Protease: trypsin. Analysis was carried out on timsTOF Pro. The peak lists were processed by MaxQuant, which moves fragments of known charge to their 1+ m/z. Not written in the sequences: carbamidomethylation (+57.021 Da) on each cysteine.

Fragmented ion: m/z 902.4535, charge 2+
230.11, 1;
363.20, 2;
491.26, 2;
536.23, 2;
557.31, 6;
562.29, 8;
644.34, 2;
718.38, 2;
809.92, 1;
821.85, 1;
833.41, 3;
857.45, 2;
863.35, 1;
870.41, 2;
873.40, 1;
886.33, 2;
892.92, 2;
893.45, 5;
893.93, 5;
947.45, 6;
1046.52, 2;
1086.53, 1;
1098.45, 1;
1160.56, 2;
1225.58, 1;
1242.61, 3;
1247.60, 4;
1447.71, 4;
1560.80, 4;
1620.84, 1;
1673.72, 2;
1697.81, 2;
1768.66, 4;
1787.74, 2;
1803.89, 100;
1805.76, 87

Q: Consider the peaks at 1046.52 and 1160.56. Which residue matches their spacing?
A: For a gap of 114.04, the match is asparagine (N), with residue mass 114.04.

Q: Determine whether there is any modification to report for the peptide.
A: Yes, it carries lactylation on K4.

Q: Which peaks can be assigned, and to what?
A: 1803.89 = precursor | 562.29 = y5 | 947.45 = y9 | 557.31 = b4 | 893.45 = precursor-H2O 2+ | 893.93 = precursor-NH3 2+ | 1247.60 = y12 | 1560.80 = y14 | 1447.71 = y13 | 833.41 = y8 | 1242.61 = b11 | 718.38 = y7 | 857.45 = b7 | 644.34 = b5 | 1160.56 = y11 | 491.26 = y4 | 1046.52 = y10 | 363.20 = y3 | 1225.58 = b11-NH3 | 1086.53 = b9

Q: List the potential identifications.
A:
1. GWLK[+72.0211]SNVNDGVAQSTR 90%

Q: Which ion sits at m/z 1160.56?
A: The peak at m/z 1160.56 comes from y11, that is, the last 11 residues (NVNDGVAQSTR), charge 1+.

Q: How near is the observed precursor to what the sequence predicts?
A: Taking 902.4528 as the calculated m/z, the error equals +0.7 ppm.

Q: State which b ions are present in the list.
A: b4, b5, b7, b9 and b11.